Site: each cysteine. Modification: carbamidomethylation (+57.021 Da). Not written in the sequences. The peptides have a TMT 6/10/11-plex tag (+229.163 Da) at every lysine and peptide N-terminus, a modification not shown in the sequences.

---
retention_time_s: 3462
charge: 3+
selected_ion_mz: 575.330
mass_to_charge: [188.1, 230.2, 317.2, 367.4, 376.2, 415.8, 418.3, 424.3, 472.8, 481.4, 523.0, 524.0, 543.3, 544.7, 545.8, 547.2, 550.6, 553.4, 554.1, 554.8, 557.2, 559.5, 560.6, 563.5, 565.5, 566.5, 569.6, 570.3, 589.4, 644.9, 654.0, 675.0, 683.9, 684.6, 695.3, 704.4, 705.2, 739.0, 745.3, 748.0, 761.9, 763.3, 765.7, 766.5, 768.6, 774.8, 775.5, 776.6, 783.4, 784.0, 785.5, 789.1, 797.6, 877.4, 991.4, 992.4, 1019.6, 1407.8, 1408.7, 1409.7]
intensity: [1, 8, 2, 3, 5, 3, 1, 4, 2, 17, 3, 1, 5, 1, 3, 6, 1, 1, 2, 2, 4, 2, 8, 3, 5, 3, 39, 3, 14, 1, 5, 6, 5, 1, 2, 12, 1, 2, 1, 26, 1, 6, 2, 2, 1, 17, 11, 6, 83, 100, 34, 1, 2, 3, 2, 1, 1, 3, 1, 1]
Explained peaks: 367.4 -> y2^2, 376.2 -> y1, 424.3 -> y3^2, 481.4 -> y4^2, 545.8 -> y5^2, 547.2 -> b3, 569.6 -> p-H2O^3, 589.4 -> y6^2, 654.0 -> y7^2, 675.0 -> b8^2, 704.4 -> y8^2, 763.3 -> b5, 877.4 -> b6, 991.4 -> b7, 992.4 -> b7 isotope, 1407.8 -> y8, 1408.7 -> y8 isotope
Likeliest peptide: STESENNKK - firm
Modified residues: only the fixed ones
Elemental formula: C64[13C]12H129N16[15N]3O25
Intensity explained: 27%
Cleavages seen: 8 of 8
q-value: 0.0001
Precursor neutral mass: 1722.968 Da

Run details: Source organism: Rattus norvegicus. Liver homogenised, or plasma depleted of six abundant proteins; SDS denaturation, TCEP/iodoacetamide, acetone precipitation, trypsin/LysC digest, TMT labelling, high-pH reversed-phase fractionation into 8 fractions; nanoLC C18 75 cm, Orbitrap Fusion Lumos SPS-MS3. Sample details: strain: Han Wistar (RjHan:WI); time: 12 weeks on diet; diet: CDAA and CSAA animals mixed in one TMT plex. Cleavage enzyme: trypsin. The peptide ions were fragmented by CID; the mass spectrometer was Orbitrap Fusion Lumos. Low-resolution MS/MS; allow 0.5 m/z on fragment masses.